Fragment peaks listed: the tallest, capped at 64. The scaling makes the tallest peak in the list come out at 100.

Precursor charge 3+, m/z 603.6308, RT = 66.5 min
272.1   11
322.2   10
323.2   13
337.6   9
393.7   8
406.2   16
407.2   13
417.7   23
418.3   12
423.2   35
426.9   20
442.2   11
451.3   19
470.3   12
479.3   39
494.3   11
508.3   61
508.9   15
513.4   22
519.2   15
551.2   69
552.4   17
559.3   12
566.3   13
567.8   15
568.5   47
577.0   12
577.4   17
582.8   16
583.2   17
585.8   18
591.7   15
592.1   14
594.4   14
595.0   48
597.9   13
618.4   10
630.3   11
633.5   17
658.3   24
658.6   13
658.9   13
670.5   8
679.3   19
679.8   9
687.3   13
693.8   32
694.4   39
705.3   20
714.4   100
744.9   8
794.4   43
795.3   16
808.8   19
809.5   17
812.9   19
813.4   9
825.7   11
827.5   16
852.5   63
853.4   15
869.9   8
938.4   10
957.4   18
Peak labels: 322.2 [y2 +FR], 423.2 [y3 +T], 494.3 [y4 +A], 551.2 [y5 +G], 679.3 [y6 +Q], 794.4 [y7 +D], 957.4 [y8 +Y], 479.3 [y8²⁺], 406.2 [b1 +[TMTpro]-T], 705.3 [b4 +PDS], 852.5 [b5 +F], 508.3 [b6²⁺ +Y], 658.3 [b9²⁺ +DQG], 693.8 [b10²⁺ +A], 687.3 [b4-H2O], 597.9 [parent-H2O³⁺], 795.3 [y7 M+1], 853.4 [b5 M+1]
Top hit: [TMTpro]-TPDSFYDQGATFR
Estimated probability: 99%
Modifications: a TMTpro tag on the N-terminus
Share of listed intensity explained: 39%

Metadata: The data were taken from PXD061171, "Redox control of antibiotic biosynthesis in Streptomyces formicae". Taxon: Streptomyces formicae. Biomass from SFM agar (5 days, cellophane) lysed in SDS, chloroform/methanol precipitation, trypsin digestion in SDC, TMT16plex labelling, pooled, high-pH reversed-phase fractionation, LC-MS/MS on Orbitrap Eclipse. Experimental condition: material: whole-cell biomass; medium: SFM agar; time: 5 days growth. The digestion used trypsin. Spectra were acquired by CID fragmentation; the instrument was Orbitrap Eclipse. Fragments were measured at unit resolution, so match them within 0.5 m/z.